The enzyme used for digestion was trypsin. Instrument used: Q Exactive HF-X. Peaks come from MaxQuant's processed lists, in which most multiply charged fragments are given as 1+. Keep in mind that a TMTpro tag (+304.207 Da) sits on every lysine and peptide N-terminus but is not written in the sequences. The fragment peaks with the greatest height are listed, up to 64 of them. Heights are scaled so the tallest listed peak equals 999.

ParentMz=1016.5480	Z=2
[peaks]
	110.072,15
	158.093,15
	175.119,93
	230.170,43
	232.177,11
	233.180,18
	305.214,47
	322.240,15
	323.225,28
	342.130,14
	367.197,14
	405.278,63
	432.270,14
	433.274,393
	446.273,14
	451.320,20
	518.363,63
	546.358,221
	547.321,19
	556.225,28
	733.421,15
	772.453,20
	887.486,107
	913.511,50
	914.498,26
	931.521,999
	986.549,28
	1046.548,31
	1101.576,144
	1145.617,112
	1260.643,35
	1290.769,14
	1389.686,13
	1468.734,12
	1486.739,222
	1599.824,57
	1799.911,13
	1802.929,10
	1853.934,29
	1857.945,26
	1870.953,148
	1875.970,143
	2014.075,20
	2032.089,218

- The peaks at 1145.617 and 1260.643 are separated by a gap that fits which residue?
  Spacing 115.026 -> aspartate (D), residue mass 115.027.

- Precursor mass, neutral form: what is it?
  M = (m/z − 1.00728) × 2 = 2031.081 Da.

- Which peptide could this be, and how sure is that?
  QLPEDVDPTSVTSALR
Conf.: 0.99

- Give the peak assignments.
  y1-NH3 = 158.093, y1 = 175.119, whole tag = 305.214, internal PED = 342.130, a1 = 405.278, b1 = 433.274, y4 = 446.273, a2 = 518.363, b2 = 546.358, y5 = 547.321, internal PEDVD = 556.225, y7 = 733.421, b4 = 772.453, b5 = 887.486, y9-H2O = 913.511, y9-NH3 = 914.498, y9 = 931.521, b6 = 986.549, y10 = 1046.548, b7 = 1101.576, y11 = 1145.617, y12 = 1260.643, y13 = 1389.686, y14 = 1486.739, y15 = 1599.824, p = 2032.089